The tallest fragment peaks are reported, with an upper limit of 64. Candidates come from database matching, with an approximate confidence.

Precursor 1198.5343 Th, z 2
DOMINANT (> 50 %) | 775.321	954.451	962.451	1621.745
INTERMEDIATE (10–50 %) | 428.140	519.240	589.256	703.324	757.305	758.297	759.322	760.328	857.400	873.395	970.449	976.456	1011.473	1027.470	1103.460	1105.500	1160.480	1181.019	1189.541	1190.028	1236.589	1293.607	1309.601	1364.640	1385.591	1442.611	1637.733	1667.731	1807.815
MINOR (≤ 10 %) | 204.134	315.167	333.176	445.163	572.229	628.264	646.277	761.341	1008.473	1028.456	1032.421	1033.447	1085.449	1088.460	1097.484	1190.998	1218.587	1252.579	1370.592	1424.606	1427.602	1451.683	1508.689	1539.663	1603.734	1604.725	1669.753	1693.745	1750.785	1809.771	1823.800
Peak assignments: no ion series assigned
Match: no peptide assigned

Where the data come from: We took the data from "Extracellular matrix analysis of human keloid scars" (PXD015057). Sampled organism(s): Homo sapiens. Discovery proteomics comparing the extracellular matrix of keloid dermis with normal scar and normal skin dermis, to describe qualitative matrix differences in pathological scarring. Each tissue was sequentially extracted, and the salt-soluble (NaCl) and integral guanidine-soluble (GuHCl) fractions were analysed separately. Sample details: material: dermis (de-epithelialized skin); extract: 4 M guanidine hydrochloride (integral ECM fraction). Proteolytic enzyme: trypsin. Recorded on Q Exactive.